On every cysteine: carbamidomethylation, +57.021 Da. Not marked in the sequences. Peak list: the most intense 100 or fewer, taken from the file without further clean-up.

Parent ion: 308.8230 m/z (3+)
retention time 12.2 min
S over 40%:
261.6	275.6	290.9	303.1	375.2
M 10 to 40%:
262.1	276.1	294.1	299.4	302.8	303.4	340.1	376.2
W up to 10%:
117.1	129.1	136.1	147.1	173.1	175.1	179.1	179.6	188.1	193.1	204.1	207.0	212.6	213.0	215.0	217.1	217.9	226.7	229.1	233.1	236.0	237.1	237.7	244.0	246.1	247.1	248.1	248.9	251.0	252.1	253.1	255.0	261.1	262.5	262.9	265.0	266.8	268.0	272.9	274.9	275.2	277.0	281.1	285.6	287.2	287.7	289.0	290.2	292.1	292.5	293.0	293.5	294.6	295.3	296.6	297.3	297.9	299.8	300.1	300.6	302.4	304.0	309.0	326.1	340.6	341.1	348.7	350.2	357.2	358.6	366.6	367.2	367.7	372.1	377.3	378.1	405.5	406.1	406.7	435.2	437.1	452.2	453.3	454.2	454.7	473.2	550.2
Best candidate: ISHPDEAR (75%)
Peak labels: 175.1 is y(1)+ | 375.2 is y(3)+ | 294.1 is y(5)++ | 550.2 is b(5)+ | 275.6 is b(5)++ | 340.1 is b(6)++ | 303.1 is precursor-H2O+++ | 376.2 is y(3)+ iso1

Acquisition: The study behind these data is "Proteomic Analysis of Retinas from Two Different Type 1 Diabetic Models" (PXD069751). Source species: Mus musculus. Sample details: material: retina. The digest was prepared with trypsin. The peptide ions were fragmented by CID; the mass spectrometer was Orbitrap Eclipse. Fragment tolerance: 0.5 m/z.